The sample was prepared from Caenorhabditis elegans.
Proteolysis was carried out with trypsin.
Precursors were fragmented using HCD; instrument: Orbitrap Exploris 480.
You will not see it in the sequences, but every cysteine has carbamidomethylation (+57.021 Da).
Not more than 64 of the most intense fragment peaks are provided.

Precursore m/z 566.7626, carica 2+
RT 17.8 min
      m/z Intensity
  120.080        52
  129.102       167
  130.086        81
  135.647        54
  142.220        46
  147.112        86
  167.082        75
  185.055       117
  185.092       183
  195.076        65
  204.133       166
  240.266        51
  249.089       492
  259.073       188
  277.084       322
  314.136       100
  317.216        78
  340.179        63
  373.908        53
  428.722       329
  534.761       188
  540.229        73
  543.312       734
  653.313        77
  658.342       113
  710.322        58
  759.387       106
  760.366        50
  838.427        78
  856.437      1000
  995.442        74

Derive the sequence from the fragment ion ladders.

In neutral form, the 2+ precursor at m/z 566.7626 has a mass of 1131.511 Da.

Stepping through the y ions from the C-terminus, beginning from water plus a proton (19.018):
y1 147.112: +128.094 = K
y2 204.133: +57.021 = G
y3 317.216: +113.083 = L/I
y5 543.312: +226.096 = perhaps E + P (order unknown)
y6 658.342: +115.030 = D
y7 759.387: +101.045 = T
y8 856.437: +97.050 = P
Spacing between the final y ion and MH+: 276.08 = perhaps E + M(+15.99) (order unknown)

What the steps support is [276.08]PTD[226.096]LGK; they leave the rest open. Mass does not tell L from I, so L stands for either.

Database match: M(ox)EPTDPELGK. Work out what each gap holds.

- M(ox)E: calculated 276.078, observed 276.08
- PE: calculated 226.095, observed 226.096
Total: 1131.512 Da calculated, 1131.511 Da from the precursor.

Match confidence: 99%
Explained peaks: 147.112 [y1], 204.133 [y2], 317.216 [y3], 543.312 [y5], 658.342 [y6], 759.387 [y7], 856.437 [y8], 428.722 [y8²⁺], 277.084 [b2], 129.102 [y1-H2O], 130.086 [y1-NH3], 838.427 [y8-H2O], 259.073 [b2-H2O], 249.089 [a2], 534.761 [prec-CH4SO²⁺], 314.136 [internal PTD], 540.229 [internal PTDPE], 653.313 [internal PTDPEL]